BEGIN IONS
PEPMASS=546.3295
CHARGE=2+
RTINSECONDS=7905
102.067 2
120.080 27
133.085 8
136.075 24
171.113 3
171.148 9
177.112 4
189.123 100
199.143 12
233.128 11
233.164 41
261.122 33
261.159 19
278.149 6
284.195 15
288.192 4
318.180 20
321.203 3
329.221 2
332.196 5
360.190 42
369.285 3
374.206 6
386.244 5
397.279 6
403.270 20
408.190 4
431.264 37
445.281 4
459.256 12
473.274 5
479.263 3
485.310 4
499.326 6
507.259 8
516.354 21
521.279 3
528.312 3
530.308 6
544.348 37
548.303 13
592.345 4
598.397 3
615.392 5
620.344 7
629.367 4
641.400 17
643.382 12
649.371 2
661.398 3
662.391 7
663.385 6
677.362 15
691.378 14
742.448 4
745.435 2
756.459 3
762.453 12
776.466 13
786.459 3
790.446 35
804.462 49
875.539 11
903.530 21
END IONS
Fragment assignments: 189.123 = y_2, 288.192 = y_3, 548.303 = y_5, 261.159 = b_2, 318.180 = b_3, 431.264 = b_4, 544.348 = b_5, 641.400 = b_6, 804.462 = b_7, 903.530 = b_8, 171.113 = y_2-H2O, 786.459 = b_7-H2O, 233.164 = a_2, 403.270 = a_4, 516.354 = a_5, 776.466 = a_7, 875.539 = a_8, 171.148 = int(VV-CO), 199.143 = int(VV), 233.128 = int(PY-CO), 261.122 = int(PY), 284.195 = int(LGL), 360.190 = int(PYV), 374.206 = int(LPY), 397.279 = int(LGLL), 459.256 = int(PYVV), 473.274 = int(LPYV), 120.080 = imm F, 136.075 = imm Y
Possible sequences:
1. FLGLLPYVVA (0.99)
Calculated mass: 1090.6427 Da | Mass error: +1.6 ppm | Matched intensity: 75% | Backbone bonds with an ion: 7 of 9 | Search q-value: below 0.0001 | Source protein: Small ribosomal subunit protein bS18 (rpsR, Q1MJ11) | Residues: 73-82 | Species: Rhizobium johnstonii | Observed mass: 1090.644 Da

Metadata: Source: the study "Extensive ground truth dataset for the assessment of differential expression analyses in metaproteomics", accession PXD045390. FASP (pure cultures, matrix 1) or S-Trap (matrices 2, 3) lysis and tryptic digestion, C18 desalting; peptides mixed at defined ratios; 1 µg on 75 cm C18 nanoLC, 140 min gradient, Orbitrap Exploris 480 DDA top15. Proteolytic enzyme: trypsin. MS2 spectra: HCD, acquired on Orbitrap Exploris 480.